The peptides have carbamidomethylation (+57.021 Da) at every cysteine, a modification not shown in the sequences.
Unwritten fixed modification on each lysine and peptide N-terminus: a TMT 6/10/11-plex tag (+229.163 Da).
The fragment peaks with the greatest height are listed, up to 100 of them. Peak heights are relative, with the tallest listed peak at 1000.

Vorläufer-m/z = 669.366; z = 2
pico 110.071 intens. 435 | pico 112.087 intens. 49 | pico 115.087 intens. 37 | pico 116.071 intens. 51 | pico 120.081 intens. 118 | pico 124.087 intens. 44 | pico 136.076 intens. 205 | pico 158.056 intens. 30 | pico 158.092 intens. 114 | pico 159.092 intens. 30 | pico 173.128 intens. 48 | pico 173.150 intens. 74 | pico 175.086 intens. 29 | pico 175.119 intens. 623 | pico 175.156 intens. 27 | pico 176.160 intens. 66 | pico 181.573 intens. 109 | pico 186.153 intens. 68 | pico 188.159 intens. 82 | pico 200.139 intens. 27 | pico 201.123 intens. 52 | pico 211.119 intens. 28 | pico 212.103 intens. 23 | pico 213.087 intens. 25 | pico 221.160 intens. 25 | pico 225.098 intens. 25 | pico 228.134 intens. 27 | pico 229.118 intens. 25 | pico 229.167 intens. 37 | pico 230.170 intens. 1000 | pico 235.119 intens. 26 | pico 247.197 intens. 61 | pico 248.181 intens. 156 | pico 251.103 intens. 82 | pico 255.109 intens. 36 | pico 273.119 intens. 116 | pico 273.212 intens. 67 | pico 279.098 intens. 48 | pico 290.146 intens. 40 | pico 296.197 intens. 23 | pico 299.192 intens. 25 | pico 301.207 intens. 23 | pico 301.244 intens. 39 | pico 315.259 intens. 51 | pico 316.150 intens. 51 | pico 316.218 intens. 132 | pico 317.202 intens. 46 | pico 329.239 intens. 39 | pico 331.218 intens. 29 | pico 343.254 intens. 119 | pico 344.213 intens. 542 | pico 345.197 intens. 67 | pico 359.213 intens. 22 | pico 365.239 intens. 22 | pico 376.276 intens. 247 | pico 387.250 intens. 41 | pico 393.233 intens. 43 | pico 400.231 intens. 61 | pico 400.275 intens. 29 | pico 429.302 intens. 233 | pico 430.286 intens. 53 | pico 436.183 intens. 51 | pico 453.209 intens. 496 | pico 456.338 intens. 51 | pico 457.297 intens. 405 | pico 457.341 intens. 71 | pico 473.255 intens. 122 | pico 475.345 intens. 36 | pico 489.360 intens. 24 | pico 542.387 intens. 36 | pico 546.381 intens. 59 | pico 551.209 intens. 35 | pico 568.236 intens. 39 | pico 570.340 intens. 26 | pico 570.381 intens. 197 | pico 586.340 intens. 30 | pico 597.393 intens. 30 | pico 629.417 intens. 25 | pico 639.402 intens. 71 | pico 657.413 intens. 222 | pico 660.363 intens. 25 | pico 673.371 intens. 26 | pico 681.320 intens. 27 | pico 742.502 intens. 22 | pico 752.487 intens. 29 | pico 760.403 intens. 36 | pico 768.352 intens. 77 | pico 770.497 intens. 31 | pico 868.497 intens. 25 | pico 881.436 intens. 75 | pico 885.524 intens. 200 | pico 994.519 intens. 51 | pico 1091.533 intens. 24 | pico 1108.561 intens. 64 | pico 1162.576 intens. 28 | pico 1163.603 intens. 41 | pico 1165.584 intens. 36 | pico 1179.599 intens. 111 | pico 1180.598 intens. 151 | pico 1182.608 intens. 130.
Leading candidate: NLLSIDYDR (prob. 0.99)
Modifications: only the fixed ones | Formula: C56[13C]4H97N14[15N]O19 | Share of listed intensity explained: 59% | Backbone bonds with an ion: 8 of 8 | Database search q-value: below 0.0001 | Protein: Teneurin-2 (Tenm2, Q9WTS5) | Species: Mus musculus | Observed mass: 1336.717 Da
Peaks accounted for: {"imm. R-17": 112.087, "imm. Y": 136.076, "y1-17": 158.092, "internal-LS-28": 173.128, "y1": 175.119, "internal-LS": 201.123, "internal-ID": 229.118, "whole tag": 230.170, "internal-DY-28": 251.103, "y2-17": 273.119, "internal-DY": 279.098, "y2": 290.146, "internal-SID": 316.150, "a1": 316.218, "b1": 344.213, "a2": 429.302, "y3-17": 436.183, "y3": 453.209, "b2": 457.297, "a3": 542.387, "y4-17": 551.209, "y4": 568.236, "b3": 570.381, "a4": 629.417, "b4-18": 639.402, "b4": 657.413, "p-18^2": 660.363, "y5": 681.320, "a5": 742.502, "b5-18": 752.487, "y6": 768.352, "b5": 770.497, "b6-17": 868.497, "y7": 881.436, "b6": 885.524, "y8": 994.519}

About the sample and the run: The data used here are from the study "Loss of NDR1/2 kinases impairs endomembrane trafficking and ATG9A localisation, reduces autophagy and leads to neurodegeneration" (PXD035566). Sample source (organism): Mus musculus. Sample details: strain: C57BL/6J background; material: hippocampus; time: postnatal day 20; extract: total proteome (phospho-enrichment flow-through), high-pH reversed-phase fraction; tmt mix: 5 control and 5 Ndr1/2 double knockout hippocampi; fraction: high-pH fraction 4. Enzyme: trypsin. Acquired on Orbitrap Eclipse with HCD.